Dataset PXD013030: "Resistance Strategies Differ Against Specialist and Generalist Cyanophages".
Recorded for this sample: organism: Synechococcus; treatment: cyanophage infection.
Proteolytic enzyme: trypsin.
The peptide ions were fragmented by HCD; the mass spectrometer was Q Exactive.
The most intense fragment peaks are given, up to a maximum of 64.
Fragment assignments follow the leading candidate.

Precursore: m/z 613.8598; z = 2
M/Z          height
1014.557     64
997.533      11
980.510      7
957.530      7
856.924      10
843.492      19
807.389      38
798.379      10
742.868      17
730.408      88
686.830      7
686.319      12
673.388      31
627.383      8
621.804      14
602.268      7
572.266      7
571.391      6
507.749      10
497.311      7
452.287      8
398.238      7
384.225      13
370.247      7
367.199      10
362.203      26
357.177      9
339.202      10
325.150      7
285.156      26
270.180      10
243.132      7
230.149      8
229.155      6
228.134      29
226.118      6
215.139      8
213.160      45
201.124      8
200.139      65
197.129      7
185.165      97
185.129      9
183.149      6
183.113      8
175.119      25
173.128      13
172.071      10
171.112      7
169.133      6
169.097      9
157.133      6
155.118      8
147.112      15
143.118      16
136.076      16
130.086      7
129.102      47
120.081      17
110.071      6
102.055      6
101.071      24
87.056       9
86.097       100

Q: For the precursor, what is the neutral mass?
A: Applying (m/z − 1.00728) × 2 yields 1225.705 Da.

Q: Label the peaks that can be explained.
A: 86.097 Imm-L/I | 87.056 Imm-N | 101.071 Imm-Q | 129.102 y1-H2O+ | 130.086 y1-NH3+ | 143.118 LG-CO internal | 147.112 y1+ | 171.112 LG internal | 172.071 GN internal | 173.128 IS-CO internal | 183.113 IS-H2O internal | 185.165 a2+ | 197.129 TI-H2O internal | 200.139 NL-CO internal | 201.124 IS internal | 213.160 b2+ | 215.139 TI internal | 228.134 NL internal | 270.180 b3+ | 285.156 LGN internal | 362.203 y3+ | 367.199 b4-NH3+ | 384.225 b4+ | 398.238 LGNL internal | 497.311 b5+ | 673.388 y6+ | 730.408 y7+ | 843.492 y8+ | 957.530 y9+ | 997.533 y10-NH3+ | 1014.557 y10+

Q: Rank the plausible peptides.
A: VLGNLGPTISQK
Est. probability: 0.99

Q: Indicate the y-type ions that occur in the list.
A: y1, y3, y6, y7, y8, y9 and y10.

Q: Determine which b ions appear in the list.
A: b2, b3, b4 and b5.

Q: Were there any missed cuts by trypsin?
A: No missed cleavages.